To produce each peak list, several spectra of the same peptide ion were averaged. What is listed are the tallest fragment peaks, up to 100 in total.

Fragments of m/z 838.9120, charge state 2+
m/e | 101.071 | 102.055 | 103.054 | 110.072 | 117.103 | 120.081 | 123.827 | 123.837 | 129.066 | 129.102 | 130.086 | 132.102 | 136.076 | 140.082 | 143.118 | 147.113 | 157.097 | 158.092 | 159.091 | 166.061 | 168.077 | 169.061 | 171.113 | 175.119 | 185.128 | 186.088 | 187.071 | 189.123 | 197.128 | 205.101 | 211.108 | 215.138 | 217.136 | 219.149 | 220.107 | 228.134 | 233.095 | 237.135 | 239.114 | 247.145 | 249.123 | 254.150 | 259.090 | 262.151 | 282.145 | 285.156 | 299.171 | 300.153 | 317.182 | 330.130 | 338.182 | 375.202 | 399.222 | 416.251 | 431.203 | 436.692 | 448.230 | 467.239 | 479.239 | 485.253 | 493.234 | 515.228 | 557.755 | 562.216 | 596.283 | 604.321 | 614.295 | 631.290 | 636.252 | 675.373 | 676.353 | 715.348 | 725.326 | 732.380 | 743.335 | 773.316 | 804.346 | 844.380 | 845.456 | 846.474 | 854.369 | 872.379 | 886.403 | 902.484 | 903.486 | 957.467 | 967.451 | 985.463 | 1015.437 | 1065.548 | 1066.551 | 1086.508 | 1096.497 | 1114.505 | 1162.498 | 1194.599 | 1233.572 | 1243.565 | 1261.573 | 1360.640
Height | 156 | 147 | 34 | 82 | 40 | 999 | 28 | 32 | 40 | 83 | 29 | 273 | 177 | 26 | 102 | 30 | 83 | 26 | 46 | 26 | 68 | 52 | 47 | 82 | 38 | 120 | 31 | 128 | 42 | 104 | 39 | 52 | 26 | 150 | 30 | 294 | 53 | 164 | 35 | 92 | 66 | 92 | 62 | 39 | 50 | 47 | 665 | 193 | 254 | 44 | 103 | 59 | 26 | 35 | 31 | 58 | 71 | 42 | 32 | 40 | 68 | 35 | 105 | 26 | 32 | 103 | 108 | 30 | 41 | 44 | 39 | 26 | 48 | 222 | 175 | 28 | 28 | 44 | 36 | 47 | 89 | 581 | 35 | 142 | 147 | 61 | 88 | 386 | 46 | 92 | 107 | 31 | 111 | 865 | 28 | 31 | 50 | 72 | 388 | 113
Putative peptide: VHTFEEEIEFVQGL, confident
PTMs: none | Elemental formula: C77H113N17O25 | Share of listed intensity explained: 72% | Source protein: Glycerophosphodiester phosphodiesterase, periplasmic (glpQ, P09394) | Protein positions: 145-158 | Species: Escherichia coli
Ions assigned: [(132.102, "y1 +L"), (189.123, "y2 +G"), (317.182, "y3 +Q"), (416.251, "y4 +V"), (237.135, "b2 +VH"), (338.182, "b3 +T"), (485.253, "b4 +F"), (614.295, "b5 +E"), (743.335, "b6 +E"), (872.379, "b7 +E"), (436.692, "b7^2"), (985.463, "b8 +I"), (493.234, "b8^2"), (1114.505, "b9 +E"), (557.755, "b9^2"), (1261.573, "b10 +F"), (631.290, "b10^2"), (1360.640, "b11 +V"), (171.113, "y2-H2O"), (299.171, "y3-H2O"), (300.153, "y3-NH3"), (399.222, "y4-NH3"), (467.239, "b4-H2O"), (596.283, "b5-H2O"), (725.326, "b6-H2O"), (854.369, "b7-H2O"), (967.451, "b8-H2O"), (1096.497, "b9-H2O"), (1243.565, "b10-H2O"), (715.348, "a6"), (844.380, "a7"), (957.467, "a8"), (1086.508, "a9"), (1233.572, "a10"), (158.092, "internal QG-CO"), (186.088, "internal QG"), (219.149, "internal FV-CO"), (228.134, "internal VQ"), (239.114, "internal HT"), (247.145, "internal FV"), (249.123, "internal TF"), (259.090, "internal EE"), (285.156, "internal VQG"), (375.202, "internal FVQ"), (515.228, "internal HTFE"), (101.071, "Imm-Q"), (102.055, "Imm-E"), (110.072, "Imm-H"), (120.081, "Imm-F")]

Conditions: The analysed material came from Escherichia coli. Fragmentation was done with HCD.